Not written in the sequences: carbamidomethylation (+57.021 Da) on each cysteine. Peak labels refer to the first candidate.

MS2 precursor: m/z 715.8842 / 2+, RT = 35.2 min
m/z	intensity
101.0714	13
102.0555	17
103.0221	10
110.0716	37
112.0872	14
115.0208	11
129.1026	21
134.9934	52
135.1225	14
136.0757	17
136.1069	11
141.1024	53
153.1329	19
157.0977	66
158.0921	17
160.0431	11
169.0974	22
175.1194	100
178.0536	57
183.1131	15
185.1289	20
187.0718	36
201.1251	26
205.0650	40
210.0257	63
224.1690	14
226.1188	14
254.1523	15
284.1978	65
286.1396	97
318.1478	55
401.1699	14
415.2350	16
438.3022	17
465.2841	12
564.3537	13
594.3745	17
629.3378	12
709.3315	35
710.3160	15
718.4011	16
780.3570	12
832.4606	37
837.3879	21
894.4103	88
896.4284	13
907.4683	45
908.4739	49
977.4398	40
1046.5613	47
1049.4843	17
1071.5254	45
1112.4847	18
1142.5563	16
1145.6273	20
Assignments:
101.07 imm(Q)
102.06 imm(E)
110.07 imm(H)
129.10 a2
135.12 y1-H2O
136.11 y1-NH3
153.13 y1
157.10 b2
224.17 y2
286.14 b3
401.17 internal GEVD
438.30 y4
832.46 y7
1046.56 y9
1145.63 y10
Sequence: VGEVDVEQHTLAK(+6.02), secure, 99%
Modified residues: a heavy SILAC label on K13; Theoretical neutral mass: 1429.7508 Da; Precursor error: +2.1 ppm; Explained intensity: 27%; Cleavages seen: 7 of 12; Measured neutral mass: 1429.754 Da; Stretches of unproven order: V1-G2, D5-V6, E7-H9, T10-L11

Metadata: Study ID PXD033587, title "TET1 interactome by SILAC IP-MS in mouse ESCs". The sample analysed here came from Mus musculus. The study asks whether TET1 has catalytic activity-independent functions at bivalent genes in mouse embryonic stem cells by mapping its protein interactome. FLAG-tagged TET1 immunoprecipitates were compared with empty-vector immunoprecipitates by SILAC, in two label-swapped biological replicates. The sample: material: embryonic stem cells; silac mix: Tet1 FLAG IP (light) vs empty vector IP (heavy). Protease for the digest: trypsin. Note that the data were acquired on LTQ Orbitrap Velos with HCD fragmentation.